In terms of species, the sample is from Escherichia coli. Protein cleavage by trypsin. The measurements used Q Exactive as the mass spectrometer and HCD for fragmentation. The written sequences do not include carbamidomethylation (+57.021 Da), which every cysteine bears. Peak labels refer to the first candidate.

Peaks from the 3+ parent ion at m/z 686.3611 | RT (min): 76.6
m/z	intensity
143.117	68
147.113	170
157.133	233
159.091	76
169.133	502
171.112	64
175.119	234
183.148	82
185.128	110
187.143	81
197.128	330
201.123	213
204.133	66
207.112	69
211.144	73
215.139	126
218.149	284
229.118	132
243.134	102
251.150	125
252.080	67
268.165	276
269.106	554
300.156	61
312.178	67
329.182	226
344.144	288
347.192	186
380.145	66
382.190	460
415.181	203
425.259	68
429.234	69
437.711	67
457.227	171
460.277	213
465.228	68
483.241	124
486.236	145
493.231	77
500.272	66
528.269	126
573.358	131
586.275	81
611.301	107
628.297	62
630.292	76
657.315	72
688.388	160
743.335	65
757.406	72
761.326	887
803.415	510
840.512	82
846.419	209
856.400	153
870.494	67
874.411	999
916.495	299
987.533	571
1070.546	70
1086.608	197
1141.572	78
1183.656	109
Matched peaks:
147.11 → y1
218.15 → y2
347.19 → y3
460.28 → y4
573.36 → y5
688.39 → y6
803.42 → y7
916.50 → y8
987.53 → y9
1086.61 → y10
1183.66 → y11
269.11 → b2
382.19 → b3
483.24 → b4
761.33 → b6
874.41 → b7
437.71 → b7^2
486.24 → b8^2
1141.57 → b10
201.12 → y2-NH3
329.18 → y3-H2O
465.23 → b4-H2O
628.30 → b5-H2O
856.40 → b7-H2O
846.42 → a7
143.12 → internal VA-CO
157.13 → internal AI-CO
169.13 → internal PV-CO
171.11 → internal VA
183.15 → internal LP-CO
185.13 → internal AI
187.14 → internal IT-CO
197.13 → internal PV
211.14 → internal LP
215.14 → internal IT
229.12 → internal DL
243.13 → internal IE
251.15 → internal HI
268.17 → internal PVA
300.16 → internal AID
344.14 → internal IDD
380.15 → internal TYD
415.18 → internal AIDD
457.23 → internal IDDI
493.23 → internal ITYD
611.30 → internal PVAIDD
Proposed sequence: MHITYDLPVAIDDIIEAK
Confidence: 99%
Not ruled out: none
Formula: C93H149N21O29S
Theoretical neutral mass: 2056.0551 Da
Matched intensity: 87%
Bond coverage: 15 of 17
Taxon: Escherichia coli
Measured neutral mass: 2056.061 Da
Residues whose order the peaks leave open: M1-H2, Y5-D6